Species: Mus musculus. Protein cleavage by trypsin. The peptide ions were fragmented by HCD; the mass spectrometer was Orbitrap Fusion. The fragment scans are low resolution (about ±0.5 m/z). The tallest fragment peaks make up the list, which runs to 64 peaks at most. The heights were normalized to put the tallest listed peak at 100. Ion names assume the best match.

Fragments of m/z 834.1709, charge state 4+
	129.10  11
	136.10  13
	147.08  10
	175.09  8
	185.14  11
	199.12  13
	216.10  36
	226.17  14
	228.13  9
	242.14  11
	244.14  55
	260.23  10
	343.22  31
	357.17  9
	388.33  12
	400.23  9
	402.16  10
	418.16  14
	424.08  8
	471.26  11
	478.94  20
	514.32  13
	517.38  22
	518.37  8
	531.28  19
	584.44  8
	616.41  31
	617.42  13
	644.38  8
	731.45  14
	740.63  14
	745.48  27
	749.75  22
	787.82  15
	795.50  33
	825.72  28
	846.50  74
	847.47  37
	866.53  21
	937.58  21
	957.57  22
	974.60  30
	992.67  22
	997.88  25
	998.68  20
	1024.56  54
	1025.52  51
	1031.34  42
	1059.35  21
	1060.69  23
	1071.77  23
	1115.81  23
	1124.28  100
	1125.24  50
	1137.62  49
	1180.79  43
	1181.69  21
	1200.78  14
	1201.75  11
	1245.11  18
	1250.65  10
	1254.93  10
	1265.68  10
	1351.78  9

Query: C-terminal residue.
Residue: lysine (K).

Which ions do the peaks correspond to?
b(19)++: 1124.28
y(7): 846.50
b(2): 244.14
b(20)++: 1180.79
y(26)+++: 1031.34
y(7) isotope: 847.47
a(2): 216.10
y(5): 616.41
b(3): 343.22
y(8): 974.60
y(6): 745.48
y(18)-H2O++: 1060.69
y(4): 517.38
y(16)++ or y(8)-NH3: 957.57
b(2)-H2O: 226.17
y(5) isotope: 617.42
y(3): 388.33
b(4): 471.26
y(2)-H2O: 242.14
y(1)-H2O: 129.10
y(1): 147.08
y(21)++: 1254.93
b(11)-H2O: 1265.68
y(2): 260.23
b(5): 584.44
y(4) isotope: 518.37
y(7)++: 424.08

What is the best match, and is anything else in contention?
NEVQLLEIEKSHIHSQCEELQTEVEQLK - 99%